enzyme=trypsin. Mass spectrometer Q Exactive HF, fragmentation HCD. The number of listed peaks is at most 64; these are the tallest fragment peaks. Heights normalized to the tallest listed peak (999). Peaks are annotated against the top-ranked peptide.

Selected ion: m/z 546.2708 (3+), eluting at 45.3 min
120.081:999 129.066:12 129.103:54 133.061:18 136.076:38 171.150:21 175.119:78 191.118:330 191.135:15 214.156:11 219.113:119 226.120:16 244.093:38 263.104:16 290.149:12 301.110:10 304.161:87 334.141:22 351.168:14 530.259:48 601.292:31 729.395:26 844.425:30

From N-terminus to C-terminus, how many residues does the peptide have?
The peptide has 14 residues.

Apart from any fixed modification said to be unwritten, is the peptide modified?
No modifications to list.

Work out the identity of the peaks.
y1 +R = 175.12, y2 +E = 304.16, y4 +PE = 530.26, y5 +A = 601.29, y6 +K = 729.40, y7 +D = 844.43, b2 +AF = 219.11, b3 +A = 290.15, a2 = 191.12, int. DQ = 244.09, int. FD = 263.10, int. AFD = 334.14, imm(F) = 120.08

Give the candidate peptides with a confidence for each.
AFAFDQIDKAPEER
Estimated confidence: high, 99%
Other possibilities: none

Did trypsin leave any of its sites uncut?
Cleavage did not occur after K9; the total is 1.

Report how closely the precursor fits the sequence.
The error is +0.8 ppm, given a calculated m/z of 546.2704.